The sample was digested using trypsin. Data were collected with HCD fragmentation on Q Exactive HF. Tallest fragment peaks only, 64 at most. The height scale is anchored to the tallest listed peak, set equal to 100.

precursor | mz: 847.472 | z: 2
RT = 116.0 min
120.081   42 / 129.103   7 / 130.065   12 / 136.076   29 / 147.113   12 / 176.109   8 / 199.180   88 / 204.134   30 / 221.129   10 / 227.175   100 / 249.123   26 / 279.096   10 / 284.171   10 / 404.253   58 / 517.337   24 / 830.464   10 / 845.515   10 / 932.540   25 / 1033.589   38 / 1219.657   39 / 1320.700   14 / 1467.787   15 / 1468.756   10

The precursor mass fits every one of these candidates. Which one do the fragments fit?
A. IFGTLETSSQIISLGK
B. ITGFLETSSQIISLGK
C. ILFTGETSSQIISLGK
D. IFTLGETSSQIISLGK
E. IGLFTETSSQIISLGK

C, i.e. ILFTGETSSQIISLGK.

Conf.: 99%
Peak assignments: 147.113 y1 +K, 204.134 y2 +G, 404.253 y4 +SL, 517.337 y5 +I, 845.515 y8 +SQI, 932.540 y9 +S, 1033.589 y10 +T, 1219.657 y12 +GE, 1320.700 y13 +T, 1467.787 y14 +F, 227.175 b2 +IL, 129.103 y1-H2O, 199.180 a2, 221.129 int. FT-CO, 249.123 int. FT, 120.081 imm(F)